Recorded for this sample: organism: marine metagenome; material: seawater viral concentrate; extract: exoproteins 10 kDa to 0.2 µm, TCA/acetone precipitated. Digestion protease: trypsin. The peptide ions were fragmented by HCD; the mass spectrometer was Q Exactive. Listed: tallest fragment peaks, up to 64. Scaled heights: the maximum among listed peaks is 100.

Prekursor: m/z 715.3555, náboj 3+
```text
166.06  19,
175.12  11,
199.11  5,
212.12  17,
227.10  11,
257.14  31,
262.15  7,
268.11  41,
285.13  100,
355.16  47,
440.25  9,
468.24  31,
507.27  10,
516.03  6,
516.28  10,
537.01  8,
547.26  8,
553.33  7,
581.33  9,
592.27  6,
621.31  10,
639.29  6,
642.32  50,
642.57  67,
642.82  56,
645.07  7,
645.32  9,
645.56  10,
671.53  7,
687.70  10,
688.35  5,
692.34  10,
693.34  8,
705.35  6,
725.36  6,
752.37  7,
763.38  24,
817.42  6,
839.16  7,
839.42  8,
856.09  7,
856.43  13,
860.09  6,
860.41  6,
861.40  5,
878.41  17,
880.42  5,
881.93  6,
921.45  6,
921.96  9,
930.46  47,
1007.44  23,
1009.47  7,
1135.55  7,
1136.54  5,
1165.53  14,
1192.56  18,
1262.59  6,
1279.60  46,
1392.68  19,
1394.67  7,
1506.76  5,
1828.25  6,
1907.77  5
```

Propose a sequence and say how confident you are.
#1 FHPEQIISGKEDAANNFAR (confidence 0.90)
#2 FHPEQLISGKEDAANNFAR (confidence 0.10)
Leucine and isoleucine cannot be told apart here.

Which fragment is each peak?
175.12 = y1+ +R | 507.27 = y4+ +NFA | 621.31 = y5+ +N | 692.34 = y6+ +A | 763.38 = y7+ +A | 878.41 = y8+ +D | 1007.44 = y9+ +E | 1135.55 = y10+ +K | 1192.56 = y11+ +G | 1279.60 = y12+ +S | 1392.68 = y13+ +I | 817.42 = y15++ +QI | 881.93 = y16++ +E | 930.46 = y17++ +P | 285.13 = b2+ +FH | 639.29 = b5+ +PEQ | 752.37 = b6+ +I | 257.14 = a2+ | 199.11 = PE-CO internal | 227.10 = PE internal | 355.16 = PEQ internal | 468.24 = PEQI internal | 581.33 = PEQII internal

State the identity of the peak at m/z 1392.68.
The ion y13+ gives the peak at m/z 1392.68; it corresponds to the last 13 residues (ISGKEDAANNFAR), charge 1+.

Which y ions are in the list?
y1, y4, y5, y6, y7, y8, y9, y10, y11, y12, y13, y15, y16 and y17.